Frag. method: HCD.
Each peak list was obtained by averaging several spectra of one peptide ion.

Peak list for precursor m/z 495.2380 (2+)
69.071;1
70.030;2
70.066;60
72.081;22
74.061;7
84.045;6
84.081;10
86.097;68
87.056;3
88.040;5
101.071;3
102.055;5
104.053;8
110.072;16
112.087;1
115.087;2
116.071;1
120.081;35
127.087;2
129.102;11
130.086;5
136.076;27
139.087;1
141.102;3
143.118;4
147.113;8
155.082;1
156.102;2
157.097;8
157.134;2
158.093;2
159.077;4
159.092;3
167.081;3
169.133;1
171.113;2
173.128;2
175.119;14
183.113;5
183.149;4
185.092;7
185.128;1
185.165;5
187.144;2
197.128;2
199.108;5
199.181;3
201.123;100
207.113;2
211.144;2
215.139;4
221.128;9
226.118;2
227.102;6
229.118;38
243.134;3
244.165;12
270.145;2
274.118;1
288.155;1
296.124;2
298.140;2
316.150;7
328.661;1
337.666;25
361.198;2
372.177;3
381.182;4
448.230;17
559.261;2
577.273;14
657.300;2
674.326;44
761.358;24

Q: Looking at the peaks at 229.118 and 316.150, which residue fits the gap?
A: Gap: 87.032 | Match: serine (S) | Residue mass: 87.032

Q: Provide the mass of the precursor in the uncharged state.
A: The m/z less the proton mass (1.00728), all multiplied by 2, is 988.461 Da.

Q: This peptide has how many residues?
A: Peptide length = 8 residues.

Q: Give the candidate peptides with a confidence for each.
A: DLSPESWR [99%]

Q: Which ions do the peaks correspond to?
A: 175.12 = y1 | 361.20 = y2 | 448.23 = y3 | 577.27 = y4 | 674.33 = y5 | 337.67 = y5 2+ | 761.36 = y6 | 381.18 = y6 2+ | 229.12 = b2 | 316.15 = b3 | 158.09 = y1-NH3 | 559.26 = y4-H2O | 657.30 = y5-NH3 | 328.66 = y5-H2O 2+ | 372.18 = y6-H2O 2+ | 298.14 = b3-H2O | 88.04 = a1 | 201.12 = a2 | 288.16 = a3 | 157.10 = SP-CO internal | 167.08 = SP-H2O internal | 185.09 = SP internal | 199.11 = PE-CO internal | 227.10 = PE internal | 274.12 = SW internal | 70.07 = imm. P | 84.05 = imm. E-H2O | 86.10 = imm. L/I | 102.06 = imm. E | 112.09 = imm. R-NH3 | 159.09 = imm. W